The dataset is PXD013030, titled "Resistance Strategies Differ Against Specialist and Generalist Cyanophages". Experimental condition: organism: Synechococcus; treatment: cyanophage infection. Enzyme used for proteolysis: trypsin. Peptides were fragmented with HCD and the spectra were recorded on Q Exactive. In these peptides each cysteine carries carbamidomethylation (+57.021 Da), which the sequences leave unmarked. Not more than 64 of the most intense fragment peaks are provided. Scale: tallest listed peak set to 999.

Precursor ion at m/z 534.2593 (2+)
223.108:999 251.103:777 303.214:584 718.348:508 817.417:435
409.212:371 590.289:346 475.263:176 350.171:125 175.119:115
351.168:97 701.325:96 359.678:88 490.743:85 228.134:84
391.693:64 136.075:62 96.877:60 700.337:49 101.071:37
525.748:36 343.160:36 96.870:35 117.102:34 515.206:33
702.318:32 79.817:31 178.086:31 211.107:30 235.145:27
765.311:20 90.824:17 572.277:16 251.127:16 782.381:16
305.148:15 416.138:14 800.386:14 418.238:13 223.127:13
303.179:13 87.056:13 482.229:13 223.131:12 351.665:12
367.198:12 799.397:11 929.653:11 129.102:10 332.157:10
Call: SYVQDGN(+0.98)KR
ID confidence: 99%
Close rivals: none found
Modified residues: deamidation on N7
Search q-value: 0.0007
Order not shown by the fragments: none
Peak identities: 175.119 y1; 303.214 y2; 418.238 y3; 475.263 y4; 590.289 y5; 718.348 y6; 359.678 y6++; 817.417 y7; 409.212 y7++; 490.743 y8++; 251.103 b2; 350.171 b3; 765.311 b7; 572.277 y5-H2O; 700.337 y6-H2O; 701.325 y6-NH3; 351.168 y6-NH3++; 800.386 y7-NH3; 482.229 y8-NH3++; 332.157 b3-H2O; 223.108 a2; 525.748 p-NH3++; 228.134 internal VQ; 343.160 internal VQD; 101.071 imm Q; 136.075 imm Y